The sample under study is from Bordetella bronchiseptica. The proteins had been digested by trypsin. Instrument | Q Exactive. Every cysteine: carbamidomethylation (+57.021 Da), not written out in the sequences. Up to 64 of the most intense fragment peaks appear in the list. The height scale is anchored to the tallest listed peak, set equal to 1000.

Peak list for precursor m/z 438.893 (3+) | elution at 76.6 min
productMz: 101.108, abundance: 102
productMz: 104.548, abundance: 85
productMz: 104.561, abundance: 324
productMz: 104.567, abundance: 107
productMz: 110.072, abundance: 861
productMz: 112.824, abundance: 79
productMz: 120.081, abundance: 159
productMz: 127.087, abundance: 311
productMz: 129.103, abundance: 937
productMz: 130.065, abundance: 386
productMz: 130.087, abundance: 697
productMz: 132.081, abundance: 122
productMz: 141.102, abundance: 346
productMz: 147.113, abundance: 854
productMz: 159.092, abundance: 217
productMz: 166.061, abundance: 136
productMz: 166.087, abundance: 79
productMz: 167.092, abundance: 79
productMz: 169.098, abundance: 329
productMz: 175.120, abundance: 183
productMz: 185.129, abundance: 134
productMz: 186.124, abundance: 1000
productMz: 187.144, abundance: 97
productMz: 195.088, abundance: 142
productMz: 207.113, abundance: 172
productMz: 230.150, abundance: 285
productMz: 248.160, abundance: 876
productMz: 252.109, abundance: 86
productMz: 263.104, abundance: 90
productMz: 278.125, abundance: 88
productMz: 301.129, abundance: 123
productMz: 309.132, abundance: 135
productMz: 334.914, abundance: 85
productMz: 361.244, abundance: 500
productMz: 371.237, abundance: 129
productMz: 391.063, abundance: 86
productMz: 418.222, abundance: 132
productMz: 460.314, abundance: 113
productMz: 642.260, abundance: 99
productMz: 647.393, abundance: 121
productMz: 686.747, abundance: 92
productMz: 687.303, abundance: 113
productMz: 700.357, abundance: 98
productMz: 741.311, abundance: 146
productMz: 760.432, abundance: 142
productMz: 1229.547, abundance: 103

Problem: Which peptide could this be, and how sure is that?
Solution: NVM(+15.99)GHNWVLTK, probability 99%

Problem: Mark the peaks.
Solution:
- y1, 147.113
- y2, 248.160
- y3, 361.244
- y4, 460.314
- y6, 760.432
- b5^2+, 278.125
- y1-18, 129.103
- y1-17, 130.087
- y2-18, 230.150
- a2, 186.124
- int. GH-28, 167.092
- int. GH, 195.088
- int. HN, 252.109
- int. NW, 301.129
- int. GHN, 309.132
- imm K, 101.108
- imm H, 110.072
- imm W, 159.092

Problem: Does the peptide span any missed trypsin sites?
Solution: No site was missed.

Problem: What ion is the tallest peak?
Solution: The ion at m/z 186.124 is a2, corresponding to the first 2 residues (NV), charge 1+, minus CO.